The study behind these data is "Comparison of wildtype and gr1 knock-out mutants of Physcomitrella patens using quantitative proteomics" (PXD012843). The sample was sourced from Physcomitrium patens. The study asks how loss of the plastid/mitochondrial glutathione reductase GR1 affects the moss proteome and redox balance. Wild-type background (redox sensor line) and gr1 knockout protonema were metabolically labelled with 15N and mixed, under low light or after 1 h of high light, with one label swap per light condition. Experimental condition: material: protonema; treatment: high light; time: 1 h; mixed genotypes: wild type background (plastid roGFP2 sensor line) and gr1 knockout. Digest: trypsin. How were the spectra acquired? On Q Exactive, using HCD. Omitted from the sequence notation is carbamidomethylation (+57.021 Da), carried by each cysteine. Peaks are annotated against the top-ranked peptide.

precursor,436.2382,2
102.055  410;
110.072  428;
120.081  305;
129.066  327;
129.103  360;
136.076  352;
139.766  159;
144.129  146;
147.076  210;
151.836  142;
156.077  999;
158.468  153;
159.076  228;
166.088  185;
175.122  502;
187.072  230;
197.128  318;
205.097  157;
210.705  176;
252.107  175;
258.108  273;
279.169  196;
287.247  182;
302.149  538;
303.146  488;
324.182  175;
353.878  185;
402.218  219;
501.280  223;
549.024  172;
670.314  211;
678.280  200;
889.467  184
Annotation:
y1 +H	156.077
y2 +F	303.146
y3 +V	402.218
y4 +V	501.280
b2 +AG	129.066
b3 +E	258.108
immonium E	102.055
immonium H	110.072
immonium F	120.081
Assignment: AGEIVVFH
Estimated confidence: 0.99
Could also be: none close
Modifications: none
Chemical formula: C41H62N10O11
Precursor error: +2.2 ppm